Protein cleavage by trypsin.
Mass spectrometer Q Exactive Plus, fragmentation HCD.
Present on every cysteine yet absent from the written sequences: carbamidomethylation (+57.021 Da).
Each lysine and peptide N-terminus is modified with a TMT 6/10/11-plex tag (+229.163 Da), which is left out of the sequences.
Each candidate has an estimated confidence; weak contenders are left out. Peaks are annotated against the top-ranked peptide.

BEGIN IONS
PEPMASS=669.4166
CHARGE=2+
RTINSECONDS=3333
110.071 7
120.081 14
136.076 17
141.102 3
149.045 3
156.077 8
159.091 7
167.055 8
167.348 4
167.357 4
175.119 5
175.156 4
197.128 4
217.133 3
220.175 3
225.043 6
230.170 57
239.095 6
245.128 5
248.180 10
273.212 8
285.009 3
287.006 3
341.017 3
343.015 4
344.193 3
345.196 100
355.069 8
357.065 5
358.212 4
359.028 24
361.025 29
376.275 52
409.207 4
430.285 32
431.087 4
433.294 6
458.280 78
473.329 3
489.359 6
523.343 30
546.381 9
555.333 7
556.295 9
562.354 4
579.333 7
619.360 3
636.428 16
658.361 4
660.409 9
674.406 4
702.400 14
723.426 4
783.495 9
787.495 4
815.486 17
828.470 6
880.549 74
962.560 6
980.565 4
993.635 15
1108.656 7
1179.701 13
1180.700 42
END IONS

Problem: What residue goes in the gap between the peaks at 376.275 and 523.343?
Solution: gap=147.068; residue=phenylalanine (F); residue mass=147.068

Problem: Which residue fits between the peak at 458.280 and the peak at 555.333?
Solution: The residue mass of proline (P) is 97.053, which matches the gap of 97.053.

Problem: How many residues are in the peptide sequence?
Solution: Residue count: 7.

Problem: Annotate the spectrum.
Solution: 376.275 -> y1 +K | 523.343 -> y2 +F | 636.428 -> y3 +L | 783.495 -> y4 +F | 880.549 -> y5 +P | 993.635 -> y6 +L | 345.196 -> b1 +D | 458.280 -> b2 +L | 555.333 -> b3 +P | 702.400 -> b4 +F | 815.486 -> b5 +L | 962.560 -> b6 +F | 430.285 -> a2 | 674.406 -> a4 | 787.495 -> a5 | 660.409 -> precursor-H2O(2+) | 217.133 -> int PF-CO | 245.128 -> int PF | 358.212 -> int LPF | 120.081 -> imm. F | 230.170 -> tag ion

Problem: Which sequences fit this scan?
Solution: DLPFLFK, 99%

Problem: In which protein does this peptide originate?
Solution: C4-dicarboxylate ABC transporter (DQK91_02275, A0A6P1ZQB6), residues 107 to 113; number of other genes with the same peptide: 2.

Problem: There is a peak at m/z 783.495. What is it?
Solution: Ion y4 is the peak at m/z 783.495: the last 4 residues (FLFK), charge 1+.

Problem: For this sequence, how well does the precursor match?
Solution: m/z (calc) = 669.4153; error = +1.9 ppm.

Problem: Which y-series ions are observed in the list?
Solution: y1, y2, y3, y4, y5 and y6.